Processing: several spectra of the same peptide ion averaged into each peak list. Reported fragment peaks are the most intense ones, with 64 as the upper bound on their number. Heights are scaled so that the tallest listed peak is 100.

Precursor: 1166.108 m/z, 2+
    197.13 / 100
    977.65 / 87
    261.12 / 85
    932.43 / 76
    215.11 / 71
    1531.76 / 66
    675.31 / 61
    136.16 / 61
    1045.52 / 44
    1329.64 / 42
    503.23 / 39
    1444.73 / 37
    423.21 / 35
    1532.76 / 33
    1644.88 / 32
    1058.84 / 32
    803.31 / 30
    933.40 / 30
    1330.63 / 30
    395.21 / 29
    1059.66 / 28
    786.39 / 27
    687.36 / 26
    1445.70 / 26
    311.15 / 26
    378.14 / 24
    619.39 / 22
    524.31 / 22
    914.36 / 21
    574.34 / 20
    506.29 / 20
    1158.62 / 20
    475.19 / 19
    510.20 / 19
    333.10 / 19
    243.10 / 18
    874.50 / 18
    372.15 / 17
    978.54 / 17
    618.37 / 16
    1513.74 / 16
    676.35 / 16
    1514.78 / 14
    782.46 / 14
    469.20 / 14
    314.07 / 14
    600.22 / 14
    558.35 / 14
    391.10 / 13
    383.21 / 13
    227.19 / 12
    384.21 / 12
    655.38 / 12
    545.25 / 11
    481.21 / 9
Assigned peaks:
261.12 y3
503.23 y5
618.37 y6
675.31 y7
803.31 y8
932.43 y9
1045.52 y10
1158.62 y11
1329.64 y13
1444.73 y14
1531.76 y15
1644.88 y16
977.65 y19 2+
1058.84 y20 2+
215.11 b2
378.14 b3
475.19 b4
574.34 b5
687.36 b6
243.10 y3-H2O
372.15 y4-H2O
600.22 y6-H2O
786.39 y8-NH3
914.36 y9-H2O
1513.74 y15-H2O
197.13 b2-H2O
782.46 b7-H2O
136.16 Y immonium
676.35 y7 M+1
933.40 y9 M+1
1330.63 y13 M+1
1445.70 y14 M+1
1514.78 y15-H2O M+1
1532.76 y15 M+1
Ranked matches: {"TLYPVLLSN(deam)GNLIEQGDLEGGK": 0.95}
Monoisotopic mass: 2330.2006 Da | Order not fixed by the main ion series: T1-L2, G10-N11, L18-E19, G20-K22

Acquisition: This sample is of Zea mays origin. Fragmentation | HCD. The fragment scans are low resolution (about ±0.5 m/z).